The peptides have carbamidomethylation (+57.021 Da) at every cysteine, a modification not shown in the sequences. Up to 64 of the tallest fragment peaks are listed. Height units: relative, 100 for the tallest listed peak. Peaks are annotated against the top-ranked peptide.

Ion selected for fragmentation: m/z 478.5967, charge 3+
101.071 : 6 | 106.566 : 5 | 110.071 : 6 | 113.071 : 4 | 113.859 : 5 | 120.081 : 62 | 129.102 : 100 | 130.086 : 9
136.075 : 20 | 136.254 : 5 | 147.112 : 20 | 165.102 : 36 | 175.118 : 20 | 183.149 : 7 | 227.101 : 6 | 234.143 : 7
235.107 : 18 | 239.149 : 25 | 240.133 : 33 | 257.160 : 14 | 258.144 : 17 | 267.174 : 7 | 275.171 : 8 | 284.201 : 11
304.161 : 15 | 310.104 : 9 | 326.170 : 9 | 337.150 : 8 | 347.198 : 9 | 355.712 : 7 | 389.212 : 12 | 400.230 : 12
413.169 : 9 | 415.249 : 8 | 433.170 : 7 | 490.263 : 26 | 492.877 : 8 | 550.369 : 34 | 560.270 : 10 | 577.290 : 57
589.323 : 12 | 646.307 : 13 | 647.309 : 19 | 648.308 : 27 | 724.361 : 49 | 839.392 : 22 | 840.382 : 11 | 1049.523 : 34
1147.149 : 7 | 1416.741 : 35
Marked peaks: y1 +K (147.112) | y2 +Q (275.171) | y3 +N (389.212) | y4 +T (490.263) | y5 +S (577.290) | y6 +F (724.361) | y7 +D (839.392) | y9 +PL (1049.523) | b2 +KQ (257.160) | b6(2+) (355.712) | y1-18 (129.102) | y1-17 (130.086) | y2-17 (258.144) | y5-17 (560.270) | b2-18 (239.149) | b2-17 (240.133) | b2-18(2+) (120.081) | b6-17(2+) (347.198) | internal FS (235.107) | internal PLD (326.170) | immonium Q (101.071)
Suggested sequence: KQKPLDFSTNQK (confident)
Molecular formula: C63H104N18O20; Monoisotopic mass: 1432.7674 Da; Share of listed intensity explained: 59%; Bonds covered: 9 of 11; Precursor neutral mass: 1432.768 Da; Order not fixed by the main ion series: K1-Q2, P4-L5

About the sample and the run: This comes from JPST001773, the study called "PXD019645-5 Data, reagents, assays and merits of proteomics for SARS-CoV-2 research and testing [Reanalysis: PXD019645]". Protease used: trypsin. Spectra from Orbitrap Fusion Lumos.